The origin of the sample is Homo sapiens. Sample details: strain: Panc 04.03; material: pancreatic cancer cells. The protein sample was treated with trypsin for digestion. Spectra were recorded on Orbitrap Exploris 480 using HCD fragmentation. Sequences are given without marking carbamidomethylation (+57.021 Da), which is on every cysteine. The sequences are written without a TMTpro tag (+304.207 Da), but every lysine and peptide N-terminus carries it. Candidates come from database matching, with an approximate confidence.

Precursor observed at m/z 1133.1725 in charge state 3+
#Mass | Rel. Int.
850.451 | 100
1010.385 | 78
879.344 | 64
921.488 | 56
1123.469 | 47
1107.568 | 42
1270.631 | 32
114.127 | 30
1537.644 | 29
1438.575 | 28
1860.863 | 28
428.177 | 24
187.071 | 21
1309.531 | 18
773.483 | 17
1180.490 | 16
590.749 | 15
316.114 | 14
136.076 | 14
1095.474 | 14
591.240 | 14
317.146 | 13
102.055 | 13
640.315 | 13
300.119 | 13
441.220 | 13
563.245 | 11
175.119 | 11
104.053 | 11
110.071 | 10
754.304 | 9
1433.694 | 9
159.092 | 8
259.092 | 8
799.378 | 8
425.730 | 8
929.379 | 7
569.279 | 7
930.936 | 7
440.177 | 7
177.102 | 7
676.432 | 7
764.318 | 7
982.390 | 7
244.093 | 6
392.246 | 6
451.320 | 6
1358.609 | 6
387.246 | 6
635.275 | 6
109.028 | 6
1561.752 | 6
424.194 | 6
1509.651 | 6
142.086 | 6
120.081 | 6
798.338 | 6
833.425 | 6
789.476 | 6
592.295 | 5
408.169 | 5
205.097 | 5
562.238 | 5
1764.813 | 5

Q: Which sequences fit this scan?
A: SY[Phospho]EDMIGEEVPSDQYYWAPLAQHER
Certainty: 0.99

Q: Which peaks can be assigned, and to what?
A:
  102.055 imm E
  104.053 imm M
  110.071 imm H
  136.076 imm Y
  159.092 imm W
  175.119 y1
  187.071 internal GE
  244.093 internal DQ
  259.092 internal EE
  300.119 internal PSD
  316.114 internal GEE
  392.246 b1
  424.194 y3-17
  425.730 y7(2+)
  428.177 internal PSDQ
  441.220 y3
  569.279 y4
  591.240 internal PSDQY
  635.275 b2
  640.315 y5
  754.304 internal PSDQYY
  764.318 b3
  833.425 y7-17
  850.451 y7
  879.344 b4
  921.488 y8
  930.936 y15(2+)
  982.390 a5
  1010.385 b5
  1095.474 a6
  1107.568 y9
  1123.469 b6
  1180.490 b7
  1270.631 y10
  1309.531 b8
  1433.694 y11
  1438.575 b9
  1509.651 a10
  1537.644 b10
  1561.752 y12
  1860.863 y15

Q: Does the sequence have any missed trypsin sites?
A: Count: 0.

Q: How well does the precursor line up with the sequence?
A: Using the theoretical m/z of 1133.1730, one obtains an error of -0.4 ppm.

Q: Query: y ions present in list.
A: y1, y3, y4, y5, y7, y8, y9, y10, y11, y12 and y15.